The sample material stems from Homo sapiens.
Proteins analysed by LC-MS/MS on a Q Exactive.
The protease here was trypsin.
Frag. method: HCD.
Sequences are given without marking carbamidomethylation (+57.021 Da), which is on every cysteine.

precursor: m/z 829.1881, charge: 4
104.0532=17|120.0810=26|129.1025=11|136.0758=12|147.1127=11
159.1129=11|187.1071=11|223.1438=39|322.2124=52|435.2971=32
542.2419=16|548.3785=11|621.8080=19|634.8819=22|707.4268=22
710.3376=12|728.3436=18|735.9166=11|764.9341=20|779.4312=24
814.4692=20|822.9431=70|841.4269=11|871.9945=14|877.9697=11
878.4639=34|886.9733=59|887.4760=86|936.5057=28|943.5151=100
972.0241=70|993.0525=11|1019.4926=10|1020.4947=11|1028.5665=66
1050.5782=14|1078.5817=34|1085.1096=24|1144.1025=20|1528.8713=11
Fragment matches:
634.8819: y11^2
735.9166: y13^2
779.4312: y14^2
822.9431: y15^2
886.9733: y16^2
943.5151: y17^2
993.0525: y18^2
1078.5817: y20^2
1144.1025: y21^2
187.1071: b2
728.3436: b7
877.9697: y16-H2O^2
878.4639: y16-NH3^2
710.3376: b7-H2O
159.1129: a2
542.2419: internal PETVD
104.0532: imm M
136.0758: imm Y
887.4760: y16^2 isotope
Possible identities:
* VSPETVDSVIMGNVLQSSSDAIYLARHVGLR - 90%
Formula: C143H237N41O47S
Mass error: +2.9 ppm
Protein's organism: Homo sapiens
Precursor neutral mass: 3312.723 Da
Residues whose order the peaks leave open: V1-S2, P3-D7, S8-I10, G12-N13, S19-D20, A21-R31